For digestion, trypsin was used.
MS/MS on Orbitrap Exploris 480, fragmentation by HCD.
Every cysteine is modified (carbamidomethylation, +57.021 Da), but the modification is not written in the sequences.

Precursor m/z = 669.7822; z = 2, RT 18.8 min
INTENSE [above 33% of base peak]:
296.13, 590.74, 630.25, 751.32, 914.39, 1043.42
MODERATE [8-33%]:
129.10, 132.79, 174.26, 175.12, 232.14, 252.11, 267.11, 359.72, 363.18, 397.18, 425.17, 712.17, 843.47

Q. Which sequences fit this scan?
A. {"GTHEYCEVMGR": "near certain"}

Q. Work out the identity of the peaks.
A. 1043.42 y8 | 914.39 y7 | 590.74 y9++ | 751.32 y6 | 296.13 b3 | 425.17 b4 | 175.12 y1 | 397.18 a4 | 267.11 HE internal | 232.14 y2 | 363.18 y3

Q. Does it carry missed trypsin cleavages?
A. No missed sites.

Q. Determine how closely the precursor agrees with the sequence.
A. Expected m/z 669.7819; deviation +0.4 ppm.

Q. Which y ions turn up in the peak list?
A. y1, y2, y3, y6, y7, y8 and y9.

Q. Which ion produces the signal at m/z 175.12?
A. m/z 175.12 corresponds to y1, i.e. the last residue (R), charge 1+.